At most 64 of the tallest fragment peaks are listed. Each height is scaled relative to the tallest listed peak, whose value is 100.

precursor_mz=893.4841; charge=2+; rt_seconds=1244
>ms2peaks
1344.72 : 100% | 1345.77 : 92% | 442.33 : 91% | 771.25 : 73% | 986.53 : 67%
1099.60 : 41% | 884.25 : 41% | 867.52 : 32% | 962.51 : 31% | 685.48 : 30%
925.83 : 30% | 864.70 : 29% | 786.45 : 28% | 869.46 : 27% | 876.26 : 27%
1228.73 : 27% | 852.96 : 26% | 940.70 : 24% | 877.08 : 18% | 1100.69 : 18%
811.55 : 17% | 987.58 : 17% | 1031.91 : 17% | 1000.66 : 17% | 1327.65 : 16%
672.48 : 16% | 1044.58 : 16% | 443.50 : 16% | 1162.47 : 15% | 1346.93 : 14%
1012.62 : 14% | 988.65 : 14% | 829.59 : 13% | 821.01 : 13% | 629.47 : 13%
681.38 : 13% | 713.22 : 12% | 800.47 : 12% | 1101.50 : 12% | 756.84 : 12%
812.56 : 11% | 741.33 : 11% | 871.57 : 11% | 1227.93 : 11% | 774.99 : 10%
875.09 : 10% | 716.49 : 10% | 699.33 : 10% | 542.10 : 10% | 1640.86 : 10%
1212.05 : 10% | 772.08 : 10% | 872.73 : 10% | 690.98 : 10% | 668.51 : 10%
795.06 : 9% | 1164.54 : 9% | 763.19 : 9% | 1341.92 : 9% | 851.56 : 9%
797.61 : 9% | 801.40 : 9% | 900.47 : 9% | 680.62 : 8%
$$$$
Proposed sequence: MNAQNKLSLTQDPVVK [0.99]
Mods: none | Calculated mass: 1784.9455 Da | Matched intensity: 50% | Bond coverage: 6 of 15 | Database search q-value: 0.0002 | Protein: Heat shock 70 kDa protein 4L (Hspa4l, F7F2F3) | Protein positions: 931-946 | Organism: Rattus norvegicus | Measured neutral mass: 1784.954 Da
Peak assignments: y4 at 442.33; y6 at 685.48; y7 at 786.45; y9 at 986.53; y10 at 1099.60; y12 at 1341.92; b7 at 800.47; b9 at 1000.66; b12 at 1344.72; b8-H2O at 869.46; b12-NH3 at 1327.65; y14++ or b14++ at 771.25; p-H2O++ at 884.25; y4 M+1 at 443.50; y9 M+1 at 987.58; y10 M+1 at 1100.69; b12 M+1 at 1345.77

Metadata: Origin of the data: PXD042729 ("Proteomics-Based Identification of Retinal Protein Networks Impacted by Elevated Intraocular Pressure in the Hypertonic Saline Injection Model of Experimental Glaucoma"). The sample was taken from Rattus norvegicus. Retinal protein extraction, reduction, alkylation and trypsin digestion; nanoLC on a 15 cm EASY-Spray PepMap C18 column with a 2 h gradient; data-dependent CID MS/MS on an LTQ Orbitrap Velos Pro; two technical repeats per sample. Conditions of this sample: strain: Brown Norway; material: retina. The proteins underwent trypsin digestion. For these measurements the instrument was LTQ Orbitrap Velos. Expect fragment mass errors of up to 0.5 m/z.